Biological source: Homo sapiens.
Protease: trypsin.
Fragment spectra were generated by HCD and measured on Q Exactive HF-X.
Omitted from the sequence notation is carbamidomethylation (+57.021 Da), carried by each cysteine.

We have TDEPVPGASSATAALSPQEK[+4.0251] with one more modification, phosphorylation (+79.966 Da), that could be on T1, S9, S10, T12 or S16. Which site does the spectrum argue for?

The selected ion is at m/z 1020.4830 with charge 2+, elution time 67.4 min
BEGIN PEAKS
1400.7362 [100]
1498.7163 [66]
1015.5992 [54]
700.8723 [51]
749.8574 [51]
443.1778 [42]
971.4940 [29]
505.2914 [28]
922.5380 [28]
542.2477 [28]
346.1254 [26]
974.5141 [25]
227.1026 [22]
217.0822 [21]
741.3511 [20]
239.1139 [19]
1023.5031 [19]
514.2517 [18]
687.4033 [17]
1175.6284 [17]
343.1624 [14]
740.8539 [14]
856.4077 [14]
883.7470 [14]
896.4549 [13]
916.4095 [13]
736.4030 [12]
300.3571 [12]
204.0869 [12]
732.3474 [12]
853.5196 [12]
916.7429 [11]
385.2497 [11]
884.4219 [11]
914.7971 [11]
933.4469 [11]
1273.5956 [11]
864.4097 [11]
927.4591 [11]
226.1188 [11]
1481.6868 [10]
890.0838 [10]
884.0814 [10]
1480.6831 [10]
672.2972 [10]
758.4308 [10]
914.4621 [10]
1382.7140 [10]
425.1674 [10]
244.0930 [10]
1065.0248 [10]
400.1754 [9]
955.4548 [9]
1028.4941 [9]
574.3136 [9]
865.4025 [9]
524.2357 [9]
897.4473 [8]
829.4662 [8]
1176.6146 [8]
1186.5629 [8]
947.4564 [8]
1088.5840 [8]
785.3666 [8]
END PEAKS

Supporting ion data: y5 at 672.2972, y7 at 856.4077 and y8 at 927.4591. Fit: S16, not T12. On the basis of y5 at 672.2972, y7 at 856.4077 and y8 at 927.4591, the site that fits is S16, not S10. The site that agrees with y5 at 672.2972, y7 at 856.4077 and y8 at 927.4591 is S16 and not S9. The modified residue is S16: TDEPVPGASSATAALS[+79.9663]PQEK[+4.0251].

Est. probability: 0.99
Annotation: 217.0822: b2; 226.1188: int PQ; 227.1026: int EP; 346.1254: b3; 425.1674: b4-18; 443.1778: b4; 505.2914: y4; 514.2517: a5; 524.2357: b5-18; 542.2477: b5; 574.3136: y5-98; 672.2972: y5; 687.4033: y6-98; 700.8723: y15-98^2+; 740.8539: y15-18^2+; 741.3511: y15-17^2+; 749.8574: y15^2+; 758.4308: y7-98; 785.3666: y6; 829.4662: y8-98; 856.4077: y7; 927.4591: y8; 971.4940: precursor-98^2+; 1028.4941: y9; 1088.5840: y11-98; 1175.6284: y12-98; 1186.5629: y11; 1273.5956: y12; 1400.7362: y15-98; 1480.6831: y15-18; 1481.6868: y15-17; 1498.7163: y15